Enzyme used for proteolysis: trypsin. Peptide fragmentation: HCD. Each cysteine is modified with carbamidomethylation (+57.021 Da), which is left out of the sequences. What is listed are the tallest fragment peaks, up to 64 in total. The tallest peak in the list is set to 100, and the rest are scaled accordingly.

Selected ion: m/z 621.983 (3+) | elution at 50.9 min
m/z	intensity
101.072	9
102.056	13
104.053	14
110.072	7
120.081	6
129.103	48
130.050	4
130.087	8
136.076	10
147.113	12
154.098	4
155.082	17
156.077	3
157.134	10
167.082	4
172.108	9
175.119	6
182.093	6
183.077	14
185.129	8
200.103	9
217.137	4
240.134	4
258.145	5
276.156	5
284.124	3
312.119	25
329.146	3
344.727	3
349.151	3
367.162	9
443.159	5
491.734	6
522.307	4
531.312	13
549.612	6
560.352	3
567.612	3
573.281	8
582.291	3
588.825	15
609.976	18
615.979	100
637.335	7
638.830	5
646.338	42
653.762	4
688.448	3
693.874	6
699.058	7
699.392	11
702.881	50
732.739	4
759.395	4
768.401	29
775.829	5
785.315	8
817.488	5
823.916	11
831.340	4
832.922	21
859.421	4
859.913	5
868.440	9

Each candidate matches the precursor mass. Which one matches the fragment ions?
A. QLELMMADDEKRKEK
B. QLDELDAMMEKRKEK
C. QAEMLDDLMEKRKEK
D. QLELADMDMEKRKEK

The answer is C. The b and y ions that match come to 8 for A, 8 for B, 16 for C and 8 for D.

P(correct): 0.99
Marked peaks: 147.113: y1 | 276.156: y2 | 560.352: y4 | 688.448: y5 | 344.727: y5++ | 817.488: y6 | 531.312: y8++ | 588.825: y9++ | 646.338: y10++ | 702.881: y11++ | 768.401: y12++ | 832.922: y13++ | 868.440: y14++ | 200.103: b2 | 329.146: b3 | 859.421: b14++ | 129.103: y1-H2O | 130.087: y1-NH3 | 258.145: y2-H2O | 522.307: y8-H2O++ | 637.335: y10-H2O++ | 693.874: y11-H2O++ | 759.395: y12-H2O++ | 823.916: y13-H2O++ | 182.093: b2-H2O | 183.077: b2-NH3 | 312.119: b3-NH3 | 443.159: b4-NH3 | 785.315: b7-H2O | 101.072: a1 | 172.108: a2 | 615.979: p-H2O+++ | 102.056: E immonium | 104.053: M immonium